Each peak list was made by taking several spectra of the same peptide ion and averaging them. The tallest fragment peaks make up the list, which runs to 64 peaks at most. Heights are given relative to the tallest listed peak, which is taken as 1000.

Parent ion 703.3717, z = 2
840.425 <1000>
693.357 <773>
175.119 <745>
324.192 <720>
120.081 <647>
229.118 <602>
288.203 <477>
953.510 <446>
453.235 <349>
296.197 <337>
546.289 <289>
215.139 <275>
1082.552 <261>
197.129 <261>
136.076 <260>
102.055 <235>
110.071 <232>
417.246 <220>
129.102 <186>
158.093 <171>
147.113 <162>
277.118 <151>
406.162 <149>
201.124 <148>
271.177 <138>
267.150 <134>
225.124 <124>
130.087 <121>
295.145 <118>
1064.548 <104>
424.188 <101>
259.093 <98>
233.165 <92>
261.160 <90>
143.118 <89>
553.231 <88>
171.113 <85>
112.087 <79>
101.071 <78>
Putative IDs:
* E(pyro)LVELFFEEIR, probability 0.99
Molecular formula: C67H100N14O19
Calculated mass: 1404.7289 Da
Bonds covered: 9 of 10
Protein match: Integration host factor subunit alpha (ihfA, P0A6X7)
Location: 25-35
Residues the ladder does not order: E1-L2
Marked peaks: 102.06 -> imm. E; 112.09 -> imm. R-17; 120.08 -> imm. F; 158.09 -> y1-17; 175.12 -> y1; 197.13 -> a2; 201.12 -> int(VE-28); 225.12 -> b2; 229.12 -> int(VE); 233.17 -> int(LF-28); 259.09 -> int(EE); 261.16 -> int(LF); 267.15 -> int(FF-28); 271.18 -> y2-17; 277.12 -> int(FE); 288.20 -> y2; 295.15 -> int(FF); 296.20 -> a3; 324.19 -> b3; 406.16 -> int(FEE); 417.25 -> y3; 424.19 -> int(FFE); 453.24 -> b4; 546.29 -> y4; 553.23 -> int(FFEE); 693.36 -> y5; 840.43 -> y6; 953.51 -> y7; 1064.55 -> y8-18; 1082.55 -> y8

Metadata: The material is from Escherichia coli. Fragmentation | HCD.